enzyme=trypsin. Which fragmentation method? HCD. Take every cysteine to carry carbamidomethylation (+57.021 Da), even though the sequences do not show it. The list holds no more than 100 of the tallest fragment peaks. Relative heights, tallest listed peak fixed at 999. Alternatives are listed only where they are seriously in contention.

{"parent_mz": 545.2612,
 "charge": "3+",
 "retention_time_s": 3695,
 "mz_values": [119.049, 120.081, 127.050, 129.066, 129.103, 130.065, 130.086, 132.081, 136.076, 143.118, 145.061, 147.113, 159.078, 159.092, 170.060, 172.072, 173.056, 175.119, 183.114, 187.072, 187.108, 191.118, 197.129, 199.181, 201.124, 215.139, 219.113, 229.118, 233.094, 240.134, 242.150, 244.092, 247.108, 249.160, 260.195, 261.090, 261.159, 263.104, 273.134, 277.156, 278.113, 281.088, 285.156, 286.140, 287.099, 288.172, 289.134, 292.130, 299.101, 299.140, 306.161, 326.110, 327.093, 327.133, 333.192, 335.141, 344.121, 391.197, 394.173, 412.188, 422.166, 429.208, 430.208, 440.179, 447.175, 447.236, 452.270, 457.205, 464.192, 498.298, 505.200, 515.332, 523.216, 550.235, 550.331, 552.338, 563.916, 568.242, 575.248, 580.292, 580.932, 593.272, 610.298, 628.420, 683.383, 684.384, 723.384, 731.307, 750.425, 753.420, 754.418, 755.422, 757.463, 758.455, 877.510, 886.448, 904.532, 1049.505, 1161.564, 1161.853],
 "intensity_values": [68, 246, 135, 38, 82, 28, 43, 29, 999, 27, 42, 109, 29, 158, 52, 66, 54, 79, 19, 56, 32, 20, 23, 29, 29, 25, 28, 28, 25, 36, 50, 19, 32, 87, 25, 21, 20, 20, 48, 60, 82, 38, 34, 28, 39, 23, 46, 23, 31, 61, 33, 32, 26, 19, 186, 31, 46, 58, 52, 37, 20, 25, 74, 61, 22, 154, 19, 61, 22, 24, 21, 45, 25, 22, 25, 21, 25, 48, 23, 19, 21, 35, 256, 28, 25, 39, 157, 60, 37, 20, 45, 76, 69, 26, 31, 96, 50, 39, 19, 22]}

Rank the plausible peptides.
GDGNLQYYLYNWK, 0.99

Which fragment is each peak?
y1-H2O 129.103, y1-NH3 130.086, imm(Y) 136.076, a2 145.061, y1 147.113, imm(W) 159.092, internal-GN 172.072, b2 173.056, internal-LQ 242.150, internal-YL-CO 249.160, internal-YL 277.156, internal-YN 278.113, internal-GNL 285.156, internal-DGN 287.099, internal-QY 292.130, internal-YY-CO 299.140, b4-H2O 326.110, b4-NH3 327.093, internal-YY 327.133, y2 333.192, b4 344.121, internal-LYN 391.197, a5 429.208, y3-NH3 430.208, b5-NH3 440.179, y3 447.236, b5 457.205, internal-YNW 464.192, b6-NH3 568.242, y4-NH3 593.272, y4 610.298, y5 723.384, b7-NH3 731.307, y6 886.448, y7 1049.505
Probably co-isolated: WFEILVQR, 2+, precursor 545.81. Ions: y1 175.119, y4 515.332, y5 628.420, y6 757.463, y7 904.532